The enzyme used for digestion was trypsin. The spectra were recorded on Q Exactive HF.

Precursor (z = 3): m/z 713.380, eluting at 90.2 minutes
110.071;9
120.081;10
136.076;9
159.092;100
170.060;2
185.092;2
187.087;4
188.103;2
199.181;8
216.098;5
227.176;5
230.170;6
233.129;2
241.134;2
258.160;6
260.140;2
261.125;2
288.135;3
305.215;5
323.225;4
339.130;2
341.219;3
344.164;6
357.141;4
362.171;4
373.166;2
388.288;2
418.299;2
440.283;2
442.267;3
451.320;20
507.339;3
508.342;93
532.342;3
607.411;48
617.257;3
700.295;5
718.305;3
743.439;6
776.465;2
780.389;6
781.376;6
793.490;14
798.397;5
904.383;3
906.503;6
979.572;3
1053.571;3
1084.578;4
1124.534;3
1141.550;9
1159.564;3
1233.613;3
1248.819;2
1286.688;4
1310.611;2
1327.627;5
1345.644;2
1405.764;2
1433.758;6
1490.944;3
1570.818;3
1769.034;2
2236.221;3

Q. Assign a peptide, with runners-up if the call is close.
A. LLNTPDGSPYTWWVGK(+304.21)
Match confidence: near certain, 99%
Runners-up: n/a

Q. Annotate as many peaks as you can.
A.
159.092	imm(W)
508.342	y2
607.411	y3
451.320	y1
793.490	y4
136.076	imm(Y)
1141.550	b11-18
199.181	a2
344.164	int(PYT-18)
780.389	b8-18
781.376	b8-17
227.176	b2
798.397	b8
305.215	cleaved tag
216.098	int(NT)
1327.627	b12-18
362.171	int(PYT)
357.141	int(PDGS)
1159.564	b11
341.219	b3
288.135	int(TW)
442.267	b4
617.257	int(PDGSPY)
979.572	y5
185.092	int(SP)
261.125	int(PY)
233.129	int(PY-28)
373.166	int(WW)
776.465	y4-17
260.140	int(TW-28)
188.103	int(NT-28)
1345.644	b12